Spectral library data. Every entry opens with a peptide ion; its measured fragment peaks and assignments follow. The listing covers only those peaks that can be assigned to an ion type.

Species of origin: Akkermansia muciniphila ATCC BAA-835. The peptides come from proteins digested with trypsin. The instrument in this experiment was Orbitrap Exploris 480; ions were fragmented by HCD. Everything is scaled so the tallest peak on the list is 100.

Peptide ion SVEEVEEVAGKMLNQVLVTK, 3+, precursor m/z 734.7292
[
m/z 102.055 (4) "E immonium"
m/z 129.102 (11) "y1-H2O"
m/z 147.113 (6) "y1"
m/z 159.113 (100) "a2"
m/z 187.108 (40) "b2"
m/z 201.123 (4) "internal-VT"
m/z 229.117 (6) "internal-VE"
m/z 231.097 (4) "internal-EE-CO"
m/z 241.081 (5) "internal-EE-H2O"
m/z 248.160 (15) "y2"
m/z 259.092 (19) "internal-EE"
m/z 316.150 (10) "b3"
m/z 340.150 (7) "internal-VEE-H2O"
m/z 347.228 (10) "y3"
m/z 358.160 (14) "internal-VEE"
m/z 445.192 (12) "b4"
m/z 460.313 (9) "y4"
m/z 487.202 (5) "internal-EEVE"
m/z 559.380 (4) "y5"
m/z 615.865 (7) "y11²⁺"
m/z 651.384 (13) "y12²⁺"
m/z 700.918 (12) "y13²⁺"
m/z 765.440 (13) "y14²⁺"
m/z 801.485 (9) "y7"
m/z 820.952 (4) "y15-H2O²⁺"
m/z 821.456 (6) "y15-H2O²⁺ 13C"
m/z 829.960 (25) "y15²⁺"
m/z 879.496 (20) "y16²⁺"
m/z 914.568 (8) "y8"
m/z 944.017 (18) "y17²⁺"
m/z 999.535 (8) "y18-H2O²⁺"
m/z 1008.539 (46) "y18²⁺"
m/z 1045.608 (13) "y9"
m/z 1230.724 (12) "y11"
m/z 1301.756 (11) "y12"
]
Confidence in the match: firm, 99%

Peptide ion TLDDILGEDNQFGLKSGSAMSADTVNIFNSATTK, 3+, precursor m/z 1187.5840
[
m/z 129.102 (19) "y1-H2O"
m/z 187.144 (70) "a2"
m/z 215.139 (41) "b2"
m/z 330.166 (21) "b3"
m/z 344.145 (28) "internal-LDD"
m/z 349.208 (16) "y3"
m/z 427.182 (31) "b4-H2O"
m/z 445.193 (100) "b4"
m/z 507.277 (18) "y5"
m/z 530.282 (42) "a5"
m/z 540.267 (44) "b5-H2O"
m/z 558.276 (52) "b5"
m/z 621.318 (25) "y6"
m/z 653.352 (19) "b6-H2O"
m/z 671.361 (19) "b6"
m/z 768.389 (56) "y7"
m/z 881.472 (19) "y8"
m/z 995.514 (58) "y9"
m/z 1015.502 (14) "y20²⁺"
m/z 1015.997 (24) "y20²⁺ 13C"
m/z 1094.577 (17) "y10"
m/z 1195.628 (23) "y11"
m/z 1310.662 (27) "y12"
m/z 1381.689 (13) "y13"
m/z 1437.172 (17) "y28-NH3²⁺"
m/z 1445.684 (29) "y28²⁺"
m/z 1468.742 (22) "y14"
m/z 1502.227 (16) "y29²⁺"
]
Confidence in the match: good, 90%